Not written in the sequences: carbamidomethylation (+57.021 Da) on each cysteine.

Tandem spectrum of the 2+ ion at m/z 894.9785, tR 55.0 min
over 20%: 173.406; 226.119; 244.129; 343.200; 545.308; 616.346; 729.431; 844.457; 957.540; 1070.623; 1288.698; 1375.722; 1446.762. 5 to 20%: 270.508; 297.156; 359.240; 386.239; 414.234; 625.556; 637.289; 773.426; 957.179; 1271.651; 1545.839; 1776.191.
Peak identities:
m/z 1446.762: y13
m/z 1375.722: y12
m/z 957.540: y9
m/z 844.457: y8
m/z 1070.623: y10
m/z 1288.698: y11
m/z 616.346: y6
m/z 545.308: y5
m/z 729.431: y7
m/z 226.119: b3-H2O
m/z 244.129: b3
m/z 343.200: b4
m/z 1545.839: y14
m/z 1271.651: y11-NH3
m/z 773.426: y14++
m/z 359.240: y3
m/z 414.234: b5
m/z 386.239: a5
Likeliest peptide: GSVVASW(diox)LLDLAADALR
Confidence: 90%
Mods: dioxidation on W7 | Calculated monoisotopic mass: 1787.9418 Da | Backbone bonds with an ion: 11 of 16

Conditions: Origin (species): Ferrimicrobium acidiphilum DSM 19497. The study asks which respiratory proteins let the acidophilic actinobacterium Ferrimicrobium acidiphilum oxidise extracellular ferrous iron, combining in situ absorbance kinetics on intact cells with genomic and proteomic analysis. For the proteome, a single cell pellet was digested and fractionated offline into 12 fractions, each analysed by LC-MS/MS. Recorded for this sample: strain: DSM 19497; material: cells. Peptides were produced with trypsin as the protease. How were the spectra acquired? On Orbitrap Fusion, using HCD.